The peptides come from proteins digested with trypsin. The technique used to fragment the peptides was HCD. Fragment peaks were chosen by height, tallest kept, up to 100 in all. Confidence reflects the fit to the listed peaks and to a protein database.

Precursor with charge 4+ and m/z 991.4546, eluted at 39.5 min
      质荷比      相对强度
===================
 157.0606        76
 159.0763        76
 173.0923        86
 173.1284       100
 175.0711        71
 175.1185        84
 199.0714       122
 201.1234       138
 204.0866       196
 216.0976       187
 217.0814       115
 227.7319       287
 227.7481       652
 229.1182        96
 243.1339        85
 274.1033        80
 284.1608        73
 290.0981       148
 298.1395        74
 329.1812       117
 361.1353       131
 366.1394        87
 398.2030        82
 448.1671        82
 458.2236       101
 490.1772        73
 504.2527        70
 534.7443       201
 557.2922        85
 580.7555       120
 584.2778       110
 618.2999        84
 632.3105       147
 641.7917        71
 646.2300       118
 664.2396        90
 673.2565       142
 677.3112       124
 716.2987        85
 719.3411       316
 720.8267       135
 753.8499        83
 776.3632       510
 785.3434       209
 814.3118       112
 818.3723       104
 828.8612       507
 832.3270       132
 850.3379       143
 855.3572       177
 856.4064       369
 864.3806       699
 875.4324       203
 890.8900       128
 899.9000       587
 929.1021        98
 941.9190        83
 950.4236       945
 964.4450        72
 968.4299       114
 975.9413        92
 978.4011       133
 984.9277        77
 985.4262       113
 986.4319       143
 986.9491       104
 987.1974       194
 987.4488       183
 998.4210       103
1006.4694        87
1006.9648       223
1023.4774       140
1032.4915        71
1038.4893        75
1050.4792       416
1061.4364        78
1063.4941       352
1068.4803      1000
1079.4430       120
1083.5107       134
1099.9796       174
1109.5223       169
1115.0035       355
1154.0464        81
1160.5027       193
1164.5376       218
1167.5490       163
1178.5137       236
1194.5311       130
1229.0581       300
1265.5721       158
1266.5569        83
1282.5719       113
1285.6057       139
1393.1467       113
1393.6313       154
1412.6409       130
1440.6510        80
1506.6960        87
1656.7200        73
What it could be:
- SSDASSESVQTVSQIEVESLTAASESADVPDHTNANSGR (high)
Modifications: none; Calculated monoisotopic mass: 3961.7897 Da; Mass error: -0.1 ppm; Matched intensity: 67%; Backbone bonds with an ion: 30 of 38; Neutral mass: 3961.789 Da
Ion assignments:
m/z 157.0606: b2-H2O
m/z 159.0763: int AS
m/z 173.0923: int TA
m/z 173.1284: int TV-CO
m/z 175.0711: b2
m/z 175.1185: y1
m/z 199.0714: int SE-H2O
m/z 201.1234: int TV
m/z 216.0976: int SQ
m/z 217.0814: int SE
m/z 229.1182: int EV
m/z 243.1339: int IE
m/z 274.1033: int SDA
m/z 290.0981: b3
m/z 329.1812: int VQT
m/z 361.1353: b4
m/z 448.1671: b5
m/z 458.2236: int SQIE
m/z 504.2527: y5
m/z 534.7443: y10^2
m/z 584.2778: y11^2
m/z 618.2999: y6
m/z 641.7917: y12^2
m/z 646.2300: b7-H2O
m/z 664.2396: b7
m/z 677.3112: y13^2
m/z 719.3411: y7
m/z 720.8267: y14^2
m/z 785.3434: y15^2
m/z 828.8612: y16^2
m/z 832.3270: b9-H2O
m/z 850.3379: b9
m/z 856.4064: y8
m/z 864.3806: y17^2
m/z 890.8900: y18-H2O^2
m/z 899.9000: y18^2
m/z 929.1021: y27^3
m/z 941.9190: y19-NH3^2
m/z 950.4236: y19^2
m/z 978.4011: b10
m/z 986.9491: precursor-H2O^4
m/z 987.1974: precursor-NH3^4
m/z 987.4488: precursor-NH3^4 13C
m/z 1006.9648: y20^2
m/z 1038.4893: y30^3
m/z 1050.4792: y21^2
m/z 1061.4364: b11-H2O
m/z 1068.4803: y10
m/z 1079.4430: b11
m/z 1115.0035: y22^2
m/z 1160.5027: b12-H2O
m/z 1164.5376: y23^2
m/z 1167.5490: y11
m/z 1178.5137: b12
m/z 1229.0581: y24^2
m/z 1282.5719: y12
m/z 1285.6057: y25^2
m/z 1393.1467: y27^2
m/z 1440.6510: y14
m/z 1506.6960: b15
m/z 1656.7200: y16
Likely also present: FSHDADPEVSYNSIFAMGMVGSGTNNAR, 3+, precursor 992.11. Ions: y6 632.3105, b6 673.2565, y8 776.3632, y9 875.4324, b9 998.4210, y10 1006.4694, y11 1063.4941, y12 1194.5311, y13 1265.5721, y14 1412.6409